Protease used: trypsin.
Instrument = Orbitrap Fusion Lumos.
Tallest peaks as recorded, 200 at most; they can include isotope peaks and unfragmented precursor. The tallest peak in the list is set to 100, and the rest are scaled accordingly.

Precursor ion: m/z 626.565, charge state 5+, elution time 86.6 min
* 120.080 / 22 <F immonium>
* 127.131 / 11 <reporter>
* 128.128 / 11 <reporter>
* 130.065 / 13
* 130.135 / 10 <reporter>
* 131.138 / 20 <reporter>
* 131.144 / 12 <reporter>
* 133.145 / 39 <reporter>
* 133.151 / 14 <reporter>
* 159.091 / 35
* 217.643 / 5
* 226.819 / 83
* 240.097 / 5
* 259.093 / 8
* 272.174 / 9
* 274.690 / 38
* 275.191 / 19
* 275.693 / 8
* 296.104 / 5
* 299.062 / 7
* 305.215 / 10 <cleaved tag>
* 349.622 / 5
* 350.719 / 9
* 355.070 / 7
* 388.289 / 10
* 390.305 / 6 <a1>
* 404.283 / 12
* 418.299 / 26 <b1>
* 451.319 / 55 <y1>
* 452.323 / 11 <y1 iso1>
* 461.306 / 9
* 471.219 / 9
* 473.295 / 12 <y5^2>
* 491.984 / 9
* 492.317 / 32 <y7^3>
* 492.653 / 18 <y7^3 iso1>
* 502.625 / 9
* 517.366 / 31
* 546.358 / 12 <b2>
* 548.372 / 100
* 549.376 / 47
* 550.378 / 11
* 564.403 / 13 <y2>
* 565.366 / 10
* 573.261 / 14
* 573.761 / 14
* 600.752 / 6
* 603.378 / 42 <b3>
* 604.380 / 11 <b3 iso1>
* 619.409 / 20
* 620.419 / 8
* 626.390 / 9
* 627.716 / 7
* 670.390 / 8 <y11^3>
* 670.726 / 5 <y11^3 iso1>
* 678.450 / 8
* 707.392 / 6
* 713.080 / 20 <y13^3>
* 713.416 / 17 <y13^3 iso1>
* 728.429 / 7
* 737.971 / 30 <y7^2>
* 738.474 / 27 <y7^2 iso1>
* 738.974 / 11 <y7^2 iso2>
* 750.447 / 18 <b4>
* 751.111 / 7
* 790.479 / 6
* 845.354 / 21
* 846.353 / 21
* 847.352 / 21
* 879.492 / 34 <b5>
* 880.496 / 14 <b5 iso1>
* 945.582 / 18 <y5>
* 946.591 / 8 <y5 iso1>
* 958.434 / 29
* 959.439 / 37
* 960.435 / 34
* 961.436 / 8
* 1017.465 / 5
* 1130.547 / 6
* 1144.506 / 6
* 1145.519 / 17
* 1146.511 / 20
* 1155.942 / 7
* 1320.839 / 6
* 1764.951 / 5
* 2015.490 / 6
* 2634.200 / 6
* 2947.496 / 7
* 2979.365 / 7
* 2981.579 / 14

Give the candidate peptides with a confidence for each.
(tmtpro)-LQGFELGAEEYIPK(tmtpro)PFHLK(tmtpro)
Chance of being right: 99%
Other contenders: none in contention

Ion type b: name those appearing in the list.
b1, b2, b3, b4 and b5.

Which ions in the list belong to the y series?
y1, y2, y5, y7, y11 and y13.

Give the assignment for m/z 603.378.
mz=603.378; ion=b3; description=the first 3 residues (LQG), charge 1+

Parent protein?
Conserved Two-component response regulator (Bd3451, Q6MHT7), residues 88 to 106.